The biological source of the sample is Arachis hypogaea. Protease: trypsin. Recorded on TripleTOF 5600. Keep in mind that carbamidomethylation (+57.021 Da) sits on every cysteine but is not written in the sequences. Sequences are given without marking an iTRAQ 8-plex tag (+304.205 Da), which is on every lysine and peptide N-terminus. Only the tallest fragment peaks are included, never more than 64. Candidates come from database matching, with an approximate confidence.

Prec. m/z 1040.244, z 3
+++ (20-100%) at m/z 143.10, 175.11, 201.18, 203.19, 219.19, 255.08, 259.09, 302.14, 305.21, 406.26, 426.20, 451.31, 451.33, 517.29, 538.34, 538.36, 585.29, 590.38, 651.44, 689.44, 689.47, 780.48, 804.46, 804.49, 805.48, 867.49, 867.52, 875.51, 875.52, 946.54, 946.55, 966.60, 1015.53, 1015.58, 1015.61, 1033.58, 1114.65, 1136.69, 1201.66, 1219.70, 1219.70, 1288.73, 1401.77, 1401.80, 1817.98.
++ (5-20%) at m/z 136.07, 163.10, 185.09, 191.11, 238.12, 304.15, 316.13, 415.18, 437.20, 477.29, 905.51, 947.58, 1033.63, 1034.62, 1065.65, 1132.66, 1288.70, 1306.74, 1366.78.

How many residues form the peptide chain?
25 residues in total.

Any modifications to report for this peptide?
No, there is none to report.

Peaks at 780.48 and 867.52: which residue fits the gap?
The distance between the peaks is 87.04, which fits the residue mass of serine (S), 87.03.

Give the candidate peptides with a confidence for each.
TALVDAASVSSLMTTTEAVVSELSK
Confidence: high
Other contenders: nothing close

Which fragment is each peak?
867.52: y5
1015.58: b8-H2O
590.38: b3
1114.65: b9-H2O
966.60: y6
689.44: b4
1033.58: b8
804.49: b5
875.51: b6
451.33: y1
651.44: y3
780.48: y4
946.55: b7
1219.70: b10
1201.66: b10-H2O
1401.80: b12-H2O
406.26: b1
1136.69: y8
1306.74: b11
1065.65: y7
1288.70: b11-H2O
1132.66: b9
1366.78: y10

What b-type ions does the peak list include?
b1, b3, b4, b5, b6, b7, b8, b9, b10 and b11.

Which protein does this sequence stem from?
Chaperonin CPN60-2 (Ahy_A09g042889, A0A445BGZ8), residues 534 to 558.